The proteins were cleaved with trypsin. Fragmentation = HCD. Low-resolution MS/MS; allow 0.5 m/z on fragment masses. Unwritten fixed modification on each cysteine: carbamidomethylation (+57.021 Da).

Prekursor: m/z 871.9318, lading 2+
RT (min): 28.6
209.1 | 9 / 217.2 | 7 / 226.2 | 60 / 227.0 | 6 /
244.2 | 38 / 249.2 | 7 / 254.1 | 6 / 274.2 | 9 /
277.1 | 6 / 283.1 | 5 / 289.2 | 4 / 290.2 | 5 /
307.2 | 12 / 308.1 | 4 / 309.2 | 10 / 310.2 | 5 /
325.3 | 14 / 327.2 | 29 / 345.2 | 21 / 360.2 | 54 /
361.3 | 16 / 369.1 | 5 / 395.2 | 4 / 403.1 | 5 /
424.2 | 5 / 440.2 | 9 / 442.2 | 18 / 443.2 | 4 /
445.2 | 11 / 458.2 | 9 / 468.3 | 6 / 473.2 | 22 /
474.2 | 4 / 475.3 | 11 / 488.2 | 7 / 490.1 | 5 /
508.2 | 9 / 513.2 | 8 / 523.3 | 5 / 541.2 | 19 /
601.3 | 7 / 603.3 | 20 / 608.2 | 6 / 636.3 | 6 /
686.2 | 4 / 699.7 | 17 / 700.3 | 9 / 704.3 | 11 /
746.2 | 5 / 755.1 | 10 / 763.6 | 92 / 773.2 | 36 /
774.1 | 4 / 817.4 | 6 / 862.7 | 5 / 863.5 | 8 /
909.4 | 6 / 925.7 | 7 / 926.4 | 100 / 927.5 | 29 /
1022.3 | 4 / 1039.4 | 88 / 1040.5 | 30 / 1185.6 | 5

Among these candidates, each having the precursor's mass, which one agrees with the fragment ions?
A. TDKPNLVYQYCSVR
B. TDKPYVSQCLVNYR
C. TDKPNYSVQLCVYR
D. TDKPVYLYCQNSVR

D, that is, TDKPVYLYCQNSVR. b and y ions matched: 8 for A, 7 for B, 6 for C and 15 for D.

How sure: confident, 99%
Fragment matches: 217.2: b2; 274.2: y2; 327.2: b3-H2O; 345.2: b3; 424.2: b4-H2O; 442.2: b4; 443.2: b4 M+1; 458.2: y4-NH3; 475.3: y4; 523.3: b5-H2O; 541.2: b5; 603.3: y5; 700.3: y11^2; 704.3: b6; 755.1: y12-H2O^2; 817.4: b7; 909.4: y7-NH3; 926.4: y7; 927.5: y7 M+1; 1039.4: y8; 1040.5: y8 M+1; 1185.6: y9-NH3